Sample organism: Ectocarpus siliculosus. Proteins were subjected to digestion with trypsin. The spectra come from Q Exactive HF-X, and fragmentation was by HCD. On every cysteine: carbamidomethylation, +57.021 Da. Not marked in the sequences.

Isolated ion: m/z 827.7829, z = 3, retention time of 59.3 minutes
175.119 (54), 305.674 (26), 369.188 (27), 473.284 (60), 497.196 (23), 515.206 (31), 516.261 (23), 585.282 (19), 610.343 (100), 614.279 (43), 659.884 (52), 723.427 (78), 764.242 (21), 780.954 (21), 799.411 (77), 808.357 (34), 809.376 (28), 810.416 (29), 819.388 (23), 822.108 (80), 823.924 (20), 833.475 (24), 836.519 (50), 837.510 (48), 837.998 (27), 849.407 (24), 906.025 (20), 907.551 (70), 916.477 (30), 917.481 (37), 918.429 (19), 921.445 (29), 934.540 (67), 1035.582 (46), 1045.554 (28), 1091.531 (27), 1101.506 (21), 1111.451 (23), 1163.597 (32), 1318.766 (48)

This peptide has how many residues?
Number of residues: 23.

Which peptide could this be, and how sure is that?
{"(-17.03)-QTTSNVGHLNKPSVQALIHGLQR": "99%"}

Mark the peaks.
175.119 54 y1
305.674 26 y5(2+)
369.188 27 unassigned
473.284 60 y4
497.196 23 b5-H2O
515.206 31 b5
516.261 23 unassigned
585.282 19 unassigned
610.343 100 y5
614.279 43 b6
659.884 52 y12(2+)
723.427 78 y6
764.242 21 unassigned
780.954 21 y14(2+)
799.411 77 unassigned
808.357 34 b8
809.376 28 unassigned
810.416 29 unassigned
819.388 23 unassigned
822.108 80 precursor-NH3(3+)
823.924 20 unassigned
833.475 24 unassigned
836.519 50 y7
837.510 48 unassigned
837.998 27 unassigned
849.407 24 unassigned
906.025 20 y16(2+)
907.551 70 y8
916.477 30 unassigned
917.481 37 unassigned
918.429 19 unassigned
921.445 29 b9
934.540 67 y17(2+)
1035.582 46 unassigned
1045.554 28 unassigned
1091.531 27 unassigned
1101.506 21 unassigned
1111.451 23 unassigned
1163.597 32 unassigned
1318.766 48 y12

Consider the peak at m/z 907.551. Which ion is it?
The ion y8 accounts for m/z 907.551: the last 8 residues (ALIHGLQR), charge 1+.

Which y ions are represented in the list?
y1, y4, y5, y6, y7, y8, y12, y14, y16 and y17.

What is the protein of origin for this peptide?
26S proteasome regulatory subunit (Esi_0253_0009, D7FTN9), residues 176 to 198.